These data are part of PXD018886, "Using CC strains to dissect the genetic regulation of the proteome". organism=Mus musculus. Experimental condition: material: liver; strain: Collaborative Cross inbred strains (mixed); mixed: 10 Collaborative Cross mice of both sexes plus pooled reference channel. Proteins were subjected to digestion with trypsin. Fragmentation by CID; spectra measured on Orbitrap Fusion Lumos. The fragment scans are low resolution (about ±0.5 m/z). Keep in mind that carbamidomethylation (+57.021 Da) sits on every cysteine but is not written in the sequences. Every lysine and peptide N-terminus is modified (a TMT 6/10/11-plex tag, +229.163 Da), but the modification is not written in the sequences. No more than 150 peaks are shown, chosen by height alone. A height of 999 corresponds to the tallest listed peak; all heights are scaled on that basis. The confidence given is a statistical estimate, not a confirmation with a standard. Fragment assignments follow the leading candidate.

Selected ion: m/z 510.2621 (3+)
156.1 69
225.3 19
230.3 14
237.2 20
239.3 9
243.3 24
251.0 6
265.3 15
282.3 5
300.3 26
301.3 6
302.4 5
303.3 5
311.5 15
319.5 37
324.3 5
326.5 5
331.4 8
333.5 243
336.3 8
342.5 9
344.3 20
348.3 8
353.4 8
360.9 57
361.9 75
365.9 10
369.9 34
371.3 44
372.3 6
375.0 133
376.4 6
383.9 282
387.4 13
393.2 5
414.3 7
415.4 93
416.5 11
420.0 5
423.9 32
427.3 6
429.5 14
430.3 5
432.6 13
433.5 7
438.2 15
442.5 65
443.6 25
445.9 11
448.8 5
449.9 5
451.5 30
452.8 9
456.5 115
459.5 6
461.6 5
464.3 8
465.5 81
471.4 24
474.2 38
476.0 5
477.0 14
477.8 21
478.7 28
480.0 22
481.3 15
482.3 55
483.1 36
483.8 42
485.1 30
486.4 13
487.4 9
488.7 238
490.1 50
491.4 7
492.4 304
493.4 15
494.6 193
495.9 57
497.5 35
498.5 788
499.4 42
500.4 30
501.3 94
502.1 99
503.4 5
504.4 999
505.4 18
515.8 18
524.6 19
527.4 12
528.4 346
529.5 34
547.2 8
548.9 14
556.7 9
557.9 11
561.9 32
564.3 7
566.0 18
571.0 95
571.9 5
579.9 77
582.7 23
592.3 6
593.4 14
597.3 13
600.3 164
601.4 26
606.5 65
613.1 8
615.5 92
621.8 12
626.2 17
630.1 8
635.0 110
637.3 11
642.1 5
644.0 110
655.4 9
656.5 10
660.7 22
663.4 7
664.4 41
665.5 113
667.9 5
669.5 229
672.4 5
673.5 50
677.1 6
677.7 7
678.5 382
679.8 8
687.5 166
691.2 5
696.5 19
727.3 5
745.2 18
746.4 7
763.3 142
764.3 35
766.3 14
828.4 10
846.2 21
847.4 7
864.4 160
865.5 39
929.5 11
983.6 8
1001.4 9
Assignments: y1 +H at 156.1, y2 +S at 243.3, y3 +G at 300.3, y4 +A at 371.3, y6 +TQ at 600.3, y7 +Y at 763.3, y8 +T at 864.4, y9^2 +H at 501.3, b1 +N at 344.3, b2 +A at 415.4, b3 +I at 528.4, b4 +H at 665.5, b4^2 at 333.5, b5^2 +T at 383.9, b6^2 +Y at 465.5, b8^2 +TQ at 579.9, b9^2 +A at 615.5, b10^2 +G at 644.0, b11^2 +S at 687.5, y9-H2O^2 at 492.4, b6-H2O^2 at 456.5, b8-H2O^2 at 571.0, b10-H2O^2 at 635.0, b11-H2O^2 at 678.5, precursor-H2O^3 at 504.4, y4 isotope at 372.3, b2 isotope at 416.5, b3 isotope at 529.5, y6 isotope at 601.4, y7 isotope at 764.3, y8 isotope at 865.5
ID: NAIHTYTQAGSH
Assignment confidence: secure
Calculated monoisotopic mass: 1527.7633 Da | Explained intensity: 56% | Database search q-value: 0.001 | From protein: Catalase (Cat, P24270) | Protein positions: 507-518 | Taxon: Mus musculus | Measured neutral mass: 1527.764 Da | Peptide ends: one end was not made by the enzyme | Order not shown by the fragments: T7-Q8